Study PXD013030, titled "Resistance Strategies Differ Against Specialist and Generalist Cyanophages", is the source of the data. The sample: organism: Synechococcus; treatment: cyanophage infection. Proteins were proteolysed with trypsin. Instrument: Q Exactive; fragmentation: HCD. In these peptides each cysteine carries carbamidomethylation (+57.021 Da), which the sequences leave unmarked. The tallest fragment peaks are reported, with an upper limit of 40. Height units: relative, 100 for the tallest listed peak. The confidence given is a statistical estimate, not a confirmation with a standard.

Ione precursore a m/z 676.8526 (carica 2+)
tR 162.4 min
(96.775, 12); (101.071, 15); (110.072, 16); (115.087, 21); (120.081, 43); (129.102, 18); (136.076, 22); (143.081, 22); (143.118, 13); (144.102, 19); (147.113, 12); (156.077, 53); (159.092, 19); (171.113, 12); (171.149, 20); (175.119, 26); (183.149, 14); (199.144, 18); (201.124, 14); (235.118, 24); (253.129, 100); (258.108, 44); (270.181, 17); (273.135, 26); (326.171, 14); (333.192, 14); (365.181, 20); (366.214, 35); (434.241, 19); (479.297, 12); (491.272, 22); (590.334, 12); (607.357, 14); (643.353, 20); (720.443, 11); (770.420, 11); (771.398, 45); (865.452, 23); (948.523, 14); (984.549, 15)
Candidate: AADFNNLQILPH - almost certain
Error: +1.6 ppm | Intensity explained: 48% | Backbone bonds with an ion: 9 of 11 | Specificity: one end was not made by the enzyme | Stretches of unproven order: none
Fragment ions: y(1) (156.077), y(2) (253.129), y(3) (366.214), y(4) (479.297), y(5) (607.357), y(6) (720.443), y(8) (948.523), b(2) (143.081), b(3) (258.108), y(2)-H2O (235.118), y(5)-NH3 (590.334), a(2) (115.087), Imm-Q (101.071), Imm-H (110.072), Imm-F (120.081)